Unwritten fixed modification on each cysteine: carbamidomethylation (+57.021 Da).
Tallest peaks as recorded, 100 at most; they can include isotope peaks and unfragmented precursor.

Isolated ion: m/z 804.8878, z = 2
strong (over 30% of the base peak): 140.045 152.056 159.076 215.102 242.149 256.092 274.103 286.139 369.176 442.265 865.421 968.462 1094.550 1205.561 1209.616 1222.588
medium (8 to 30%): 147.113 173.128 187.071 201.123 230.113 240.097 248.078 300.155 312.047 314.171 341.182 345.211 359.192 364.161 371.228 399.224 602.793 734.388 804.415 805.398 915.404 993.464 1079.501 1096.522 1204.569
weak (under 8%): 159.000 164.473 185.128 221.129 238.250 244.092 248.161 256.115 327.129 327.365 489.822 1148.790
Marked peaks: 147.113 y1, 159.076 a2, 187.071 b2, 248.161 y2, 256.092 b3-18, 274.103 b3, 359.192 y3-17, 369.176 b4-18, 602.793 y10-18(2+), 734.388 y6, 865.421 y7, 1094.550 y9, 1204.569 y10-18, 1205.561 y10-17, 1222.588 y10
Putative peptide: DASIQTQMMNLQTK (very strong)
PTMs: none; Elemental formula: C65H113N19O24S2; Share of listed intensity explained: 37%; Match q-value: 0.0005; Protein match: Dynein heavy chain, cytoplasmic (dhc-1, Q19020); Location: 1196-1209; Protein's organism: Caenorhabditis elegans

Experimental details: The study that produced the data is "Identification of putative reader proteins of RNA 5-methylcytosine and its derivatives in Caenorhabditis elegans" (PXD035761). Organism of origin: Caenorhabditis elegans. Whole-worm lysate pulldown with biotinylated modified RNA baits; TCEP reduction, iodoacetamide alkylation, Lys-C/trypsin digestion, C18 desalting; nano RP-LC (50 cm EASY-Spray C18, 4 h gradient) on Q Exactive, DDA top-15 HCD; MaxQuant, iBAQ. Sample details: material: whole worm lysate, RNA bait pulldown; time: gravid adult; medium: NGM plates with E. coli HB101. Proteins were cut into peptides with trypsin. Spectra were acquired on Q Exactive. Fragment peaks have been charge-reduced to 1+ wherever their charge could be determined.